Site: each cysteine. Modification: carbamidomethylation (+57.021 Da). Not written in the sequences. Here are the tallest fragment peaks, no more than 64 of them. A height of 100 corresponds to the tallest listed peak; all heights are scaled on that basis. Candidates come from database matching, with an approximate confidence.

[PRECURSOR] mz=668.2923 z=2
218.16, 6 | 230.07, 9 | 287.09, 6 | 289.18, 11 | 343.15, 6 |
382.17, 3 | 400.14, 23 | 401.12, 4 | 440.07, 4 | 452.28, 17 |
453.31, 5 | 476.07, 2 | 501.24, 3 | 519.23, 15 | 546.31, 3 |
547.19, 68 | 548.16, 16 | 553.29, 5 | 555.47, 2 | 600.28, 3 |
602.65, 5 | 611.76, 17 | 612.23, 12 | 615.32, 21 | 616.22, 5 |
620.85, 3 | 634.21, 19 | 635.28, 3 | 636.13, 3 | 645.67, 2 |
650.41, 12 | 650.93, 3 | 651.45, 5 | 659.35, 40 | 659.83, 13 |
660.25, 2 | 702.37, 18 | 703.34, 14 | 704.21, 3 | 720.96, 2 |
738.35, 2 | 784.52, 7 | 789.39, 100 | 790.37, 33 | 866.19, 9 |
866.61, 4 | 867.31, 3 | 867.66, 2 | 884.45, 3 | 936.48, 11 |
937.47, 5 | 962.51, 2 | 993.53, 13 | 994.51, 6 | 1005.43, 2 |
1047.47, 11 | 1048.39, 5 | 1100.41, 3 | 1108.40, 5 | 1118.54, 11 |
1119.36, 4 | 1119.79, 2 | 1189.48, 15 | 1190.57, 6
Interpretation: (ac)-AGGDGFSSYYAAK
Chance of being right: 99%
Modified residues: acetylation on the N-terminus; Bonds covered: 10 of 12; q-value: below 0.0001; Protein match: AAA+ ATPase domain-containing protein (AB1Y20_002379, A0AB34JAW5); Residues: 2-14; Organism: Prymnesium parvum
Fragment assignments:
218.16  y2
289.18  y3
343.15  b4
382.17  b5-H2O
400.14  b5
401.12  b5 iso1
452.28  y4
453.31  y4 iso1
519.23  a6
547.19  b6
548.16  b6 iso1
611.76  y12^2
615.32  y5
634.21  b7
635.28  b7 iso1
659.35  p-H2O^2
702.37  y6
789.39  y7
790.37  y7 iso1
884.45  b9
936.48  y8
937.47  y8 iso1
993.53  y9
994.51  y9 iso1
1047.47  b10
1048.39  b10 iso1
1100.41  b11-H2O
1118.54  b11
1119.36  b11 iso1
1189.48  b12
1190.57  b12 iso1

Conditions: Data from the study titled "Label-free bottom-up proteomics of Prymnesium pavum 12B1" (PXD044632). Sample: Prymnesium parvum. The sample: strain: 12B1; material: lyophilized cell pellet; extract: tryptic peptides (urea/SDS lysate). Cleaved with trypsin. The instrument in this experiment was Orbitrap Fusion; ions were fragmented by CID. Fragment m/z values are accurate only to about 0.5.